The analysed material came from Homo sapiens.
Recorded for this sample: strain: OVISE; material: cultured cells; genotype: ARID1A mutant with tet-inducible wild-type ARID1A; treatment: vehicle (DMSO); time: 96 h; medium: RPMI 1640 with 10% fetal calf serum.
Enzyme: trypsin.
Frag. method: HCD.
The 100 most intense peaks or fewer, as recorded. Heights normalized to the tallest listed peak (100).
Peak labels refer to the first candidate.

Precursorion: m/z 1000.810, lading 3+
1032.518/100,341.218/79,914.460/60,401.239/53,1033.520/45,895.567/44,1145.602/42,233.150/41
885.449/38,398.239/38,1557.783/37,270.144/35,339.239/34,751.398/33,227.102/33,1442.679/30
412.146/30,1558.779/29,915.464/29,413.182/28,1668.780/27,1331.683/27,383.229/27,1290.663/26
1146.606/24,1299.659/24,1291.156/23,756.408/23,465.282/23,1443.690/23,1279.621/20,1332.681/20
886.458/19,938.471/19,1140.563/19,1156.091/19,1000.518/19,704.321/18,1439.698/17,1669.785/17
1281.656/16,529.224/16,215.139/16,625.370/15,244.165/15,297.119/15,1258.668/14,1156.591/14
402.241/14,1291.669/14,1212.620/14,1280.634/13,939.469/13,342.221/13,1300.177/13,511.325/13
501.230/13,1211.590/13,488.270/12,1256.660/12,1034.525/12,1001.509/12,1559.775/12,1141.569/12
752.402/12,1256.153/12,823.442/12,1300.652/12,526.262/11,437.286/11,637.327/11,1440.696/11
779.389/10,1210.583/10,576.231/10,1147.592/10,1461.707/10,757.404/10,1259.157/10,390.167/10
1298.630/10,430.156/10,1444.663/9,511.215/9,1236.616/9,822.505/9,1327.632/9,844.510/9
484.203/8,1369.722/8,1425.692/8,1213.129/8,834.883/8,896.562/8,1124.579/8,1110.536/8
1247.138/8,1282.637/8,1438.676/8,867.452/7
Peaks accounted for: y2 244.165; y3 341.218; y4 398.239; y5 511.325; y6 625.370; y7 756.408; y8 885.449; y9 1032.518; y10 1145.602; y11 1331.683; y13 1557.783; y13++ 779.389; y24+++ 938.471; b4 430.156; b5 529.224; b8 867.452; b12 1279.621; b13 1442.679; b15 1668.780; b15++ 834.883; b3-H2O 297.119; b4-H2O 412.146; b5-H2O 511.215; a5 501.230; internal PLK 339.239; internal EYP 390.167; internal PEW 413.182; internal PEWL 526.262; internal PDAEY 576.231; y3 13C 342.221; y8 13C 886.458; y9 13C 1033.520; y9 13C2 1034.525; y10 13C 1146.606; b12 13C 1280.634; y11 13C 1332.681; b13 13C 1443.690; y13 13C 1558.779; y13 13C2 1559.775; b15 13C 1669.785
Match: EGQDVPLKPDAEYPEWLFEMNLGPPK picked at isotope +1
Conf.: strong, 90%
Other possibilities: none close
Elemental formula: C138H203N31O42S | Calculated monoisotopic mass: 2998.4423 Da | Matched intensity: 49% | Neutral mass: 2999.408 Da (M+1 peak) | Stretches of unproven order: E1-G2, Q3-D4, P6-K8, P9-E12, P14-E15, P25-K26